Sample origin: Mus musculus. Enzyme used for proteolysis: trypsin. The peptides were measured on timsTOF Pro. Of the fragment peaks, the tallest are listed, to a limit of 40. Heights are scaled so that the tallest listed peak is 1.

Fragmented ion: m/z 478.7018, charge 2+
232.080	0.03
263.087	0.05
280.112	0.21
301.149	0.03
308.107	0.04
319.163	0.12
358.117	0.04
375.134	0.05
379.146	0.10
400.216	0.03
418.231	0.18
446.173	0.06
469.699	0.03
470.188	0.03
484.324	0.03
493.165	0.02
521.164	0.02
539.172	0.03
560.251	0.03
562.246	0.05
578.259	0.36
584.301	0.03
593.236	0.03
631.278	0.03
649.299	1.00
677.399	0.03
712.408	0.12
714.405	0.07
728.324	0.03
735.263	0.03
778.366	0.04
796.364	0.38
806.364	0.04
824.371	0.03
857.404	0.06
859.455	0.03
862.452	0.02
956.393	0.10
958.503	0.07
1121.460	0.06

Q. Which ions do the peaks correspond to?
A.
- y3, 319.163
- y4, 418.231
- y5, 578.259
- y6, 649.299
- y7, 796.364
- b2, 308.107
- b3, 379.146
- b4, 539.172
- y3-H2O, 301.149
- y4-H2O, 400.216
- y5-H2O, 560.251
- y6-H2O, 631.278
- y7-H2O, 778.366
- b4-H2O, 521.164
- b6-H2O, 735.263
- a2, 280.112
- precursor-H2O++, 469.699
- precursor-NH3++, 470.188
- precursor, 956.393
- int. C[Carbamidomethyl]VD, 375.134
- int. AC[Carbamidomethyl]VD, 446.173

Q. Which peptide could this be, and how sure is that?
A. C[Carbamidomethyl]FAC[Carbamidomethyl]VDGK - 0.99

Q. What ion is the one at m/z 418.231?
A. m/z 418.231 is assigned as y4, that is, the last 4 residues (VDGK), charge 1+.

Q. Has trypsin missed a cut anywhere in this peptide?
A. No site was missed.